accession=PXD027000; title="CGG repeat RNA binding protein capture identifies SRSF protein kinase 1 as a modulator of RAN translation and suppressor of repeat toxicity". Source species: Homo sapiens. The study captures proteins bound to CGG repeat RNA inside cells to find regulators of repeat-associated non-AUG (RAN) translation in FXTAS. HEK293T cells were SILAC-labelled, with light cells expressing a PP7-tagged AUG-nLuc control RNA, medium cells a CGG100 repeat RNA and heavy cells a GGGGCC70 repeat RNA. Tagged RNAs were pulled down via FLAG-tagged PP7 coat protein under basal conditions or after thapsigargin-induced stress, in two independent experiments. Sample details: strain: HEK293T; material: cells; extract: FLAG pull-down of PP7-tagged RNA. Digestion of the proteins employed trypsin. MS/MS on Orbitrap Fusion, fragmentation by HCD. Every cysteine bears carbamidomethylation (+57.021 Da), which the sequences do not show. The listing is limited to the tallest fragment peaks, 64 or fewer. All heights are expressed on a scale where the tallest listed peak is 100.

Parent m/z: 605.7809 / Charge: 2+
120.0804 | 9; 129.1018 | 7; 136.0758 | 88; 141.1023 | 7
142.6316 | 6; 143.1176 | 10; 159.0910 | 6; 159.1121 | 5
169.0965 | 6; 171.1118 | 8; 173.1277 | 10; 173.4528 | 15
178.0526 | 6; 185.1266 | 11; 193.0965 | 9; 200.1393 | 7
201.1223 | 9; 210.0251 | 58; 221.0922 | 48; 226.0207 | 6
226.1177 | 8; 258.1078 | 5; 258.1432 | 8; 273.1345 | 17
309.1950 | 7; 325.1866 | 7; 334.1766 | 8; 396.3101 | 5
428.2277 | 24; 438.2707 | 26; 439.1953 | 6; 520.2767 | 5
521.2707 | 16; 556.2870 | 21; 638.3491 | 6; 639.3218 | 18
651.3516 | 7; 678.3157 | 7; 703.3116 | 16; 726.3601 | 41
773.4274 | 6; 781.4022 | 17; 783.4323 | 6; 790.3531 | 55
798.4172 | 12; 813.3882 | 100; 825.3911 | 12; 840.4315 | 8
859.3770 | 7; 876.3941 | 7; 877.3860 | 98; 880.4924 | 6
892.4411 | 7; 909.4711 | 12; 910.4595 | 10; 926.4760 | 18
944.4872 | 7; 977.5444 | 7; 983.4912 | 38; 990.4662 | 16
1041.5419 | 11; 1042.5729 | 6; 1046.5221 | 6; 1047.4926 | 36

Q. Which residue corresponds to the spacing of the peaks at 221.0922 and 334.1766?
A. The spacing comes out at 113.0844. That corresponds to leucine or isoleucine (L/I), residue mass 113.0841.

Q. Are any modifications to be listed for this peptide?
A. Affirmative: oxidation on M6 and a heavy SILAC label on R10.

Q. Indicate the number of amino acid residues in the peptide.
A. 10 residues long.

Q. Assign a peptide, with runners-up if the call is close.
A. YGLSSM(ox)QGWR(+10) (confident, 99%)

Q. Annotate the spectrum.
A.
m/z 813.3882: y7-CH4SO
m/z 877.3860: y7
m/z 136.0758: imm Y
m/z 790.3531: y6
m/z 221.0922: b2
m/z 726.3601: y6-CH4SO
m/z 983.4912: y9-CH4SO
m/z 1047.4926: y9
m/z 428.2277: y3
m/z 556.2870: y4
m/z 926.4760: y8-CH4SO
m/z 639.3218: y5-CH4SO
m/z 990.4662: y8
m/z 185.1266: y1
m/z 173.1277: int(LS-CO)
m/z 143.1176: int(GL-CO)
m/z 201.1223: int(LS)
m/z 193.0965: a2
m/z 334.1766: b3
m/z 258.1432: int(GLS)
m/z 171.1118: int(GL)
m/z 859.3770: y7-H2O
m/z 159.0910: imm W
m/z 439.1953: y7(2+)

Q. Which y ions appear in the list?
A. y1, y3, y4, y6, y7, y8 and y9.

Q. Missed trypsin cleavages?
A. No.

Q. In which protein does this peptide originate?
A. Protein phosphatase 1A (PPM1A, P35813), residues 24 to 33; it is shared, with other genes numbering 1.

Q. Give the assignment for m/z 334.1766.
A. m/z 334.1766 represents b3, namely the first 3 residues (YGL), charge 1+.